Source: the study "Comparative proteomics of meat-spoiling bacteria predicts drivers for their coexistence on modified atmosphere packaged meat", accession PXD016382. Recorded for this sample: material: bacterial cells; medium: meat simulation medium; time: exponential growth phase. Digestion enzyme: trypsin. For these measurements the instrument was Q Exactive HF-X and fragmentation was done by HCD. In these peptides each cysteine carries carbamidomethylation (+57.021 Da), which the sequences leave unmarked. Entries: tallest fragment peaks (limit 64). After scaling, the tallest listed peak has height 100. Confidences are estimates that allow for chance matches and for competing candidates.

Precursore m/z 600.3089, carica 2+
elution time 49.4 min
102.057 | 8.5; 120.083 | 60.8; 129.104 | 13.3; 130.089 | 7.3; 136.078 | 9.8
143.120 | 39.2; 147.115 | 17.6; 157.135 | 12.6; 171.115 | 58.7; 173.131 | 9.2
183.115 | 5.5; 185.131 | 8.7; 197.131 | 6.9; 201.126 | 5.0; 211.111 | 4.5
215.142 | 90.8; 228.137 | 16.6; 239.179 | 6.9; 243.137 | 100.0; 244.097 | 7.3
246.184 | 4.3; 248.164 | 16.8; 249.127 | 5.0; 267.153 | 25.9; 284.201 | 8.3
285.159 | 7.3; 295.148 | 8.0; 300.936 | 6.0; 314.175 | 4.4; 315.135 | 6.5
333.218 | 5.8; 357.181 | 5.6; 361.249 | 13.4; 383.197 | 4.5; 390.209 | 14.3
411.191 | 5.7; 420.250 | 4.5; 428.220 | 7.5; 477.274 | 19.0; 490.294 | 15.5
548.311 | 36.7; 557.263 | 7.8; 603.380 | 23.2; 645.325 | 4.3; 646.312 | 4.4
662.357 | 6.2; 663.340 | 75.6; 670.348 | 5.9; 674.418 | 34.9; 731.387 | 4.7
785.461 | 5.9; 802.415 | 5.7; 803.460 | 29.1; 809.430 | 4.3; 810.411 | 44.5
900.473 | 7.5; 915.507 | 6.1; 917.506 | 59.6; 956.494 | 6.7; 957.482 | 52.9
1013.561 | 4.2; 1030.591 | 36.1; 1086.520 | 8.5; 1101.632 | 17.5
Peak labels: y1 +K at 147.115; y2 +V at 246.184; y3 +S at 333.218; y4 +S at 420.250; y5 +G at 477.274; y6 +A at 548.311; y7 +N[Deamidated] at 663.340; y8 +F at 810.411; y9 +F at 957.482; y10 +E at 1086.520; b2 +LE at 243.137; b3 +F at 390.209; y1-H2O at 129.104; y1-NH3 at 130.089; y7-H2O at 645.325; y7-NH3 at 646.312; a2 at 215.142; int(N[Deamidated]AG) at 244.097; int(FF-CO) at 267.153; int(FF) at 295.148; imm E at 102.057; imm F at 120.083
Best match: LEFFN[Deamidated]AGSSVK, 0.99
PTMs: deamidation on N5 | Molecular formula: C55H82N12O18 | Matched intensity: 53% | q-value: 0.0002 | Organism: Carnobacterium divergens | Neutral mass: 1198.603 Da